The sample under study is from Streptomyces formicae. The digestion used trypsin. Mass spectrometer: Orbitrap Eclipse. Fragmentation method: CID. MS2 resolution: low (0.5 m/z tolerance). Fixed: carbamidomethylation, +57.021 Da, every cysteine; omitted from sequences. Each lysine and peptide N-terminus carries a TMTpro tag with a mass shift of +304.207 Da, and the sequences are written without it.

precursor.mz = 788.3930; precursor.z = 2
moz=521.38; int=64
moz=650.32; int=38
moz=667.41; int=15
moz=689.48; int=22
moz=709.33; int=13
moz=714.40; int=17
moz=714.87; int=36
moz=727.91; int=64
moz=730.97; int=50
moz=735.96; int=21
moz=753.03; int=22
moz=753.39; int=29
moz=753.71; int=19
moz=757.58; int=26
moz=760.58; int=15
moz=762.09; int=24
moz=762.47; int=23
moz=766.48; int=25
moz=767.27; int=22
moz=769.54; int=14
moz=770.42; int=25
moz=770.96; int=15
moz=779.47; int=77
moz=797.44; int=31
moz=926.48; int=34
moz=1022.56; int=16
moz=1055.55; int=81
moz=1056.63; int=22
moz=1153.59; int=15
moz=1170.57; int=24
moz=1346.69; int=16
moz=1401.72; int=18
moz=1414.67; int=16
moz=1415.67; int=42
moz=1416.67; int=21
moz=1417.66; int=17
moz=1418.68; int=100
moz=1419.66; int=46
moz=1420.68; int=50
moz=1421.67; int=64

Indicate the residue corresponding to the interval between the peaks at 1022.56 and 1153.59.
Delta = 131.03; match: methionine (M) (residue mass 131.04).

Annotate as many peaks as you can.
926.48 -> y7; 1055.55 -> y8 +E; 1170.57 -> y9 +D; 521.38 -> b2 +TD; 650.32 -> b3 +E; 797.44 -> b4 +F; 1022.56 -> b6 +PQ; 1153.59 -> b7 +M; 1401.72 -> b9 +TF; 762.47 -> y6-NH3; 769.54 -> a4; 1056.63 -> y8 iso1

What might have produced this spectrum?
TDEFPQMTFR 99%

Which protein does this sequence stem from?
Protein yceI (KY5_5706c, A0A291QGW5), residues 107 to 116.

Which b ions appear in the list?
b2, b3, b4, b6, b7 and b9.

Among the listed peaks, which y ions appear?
y7, y8 and y9.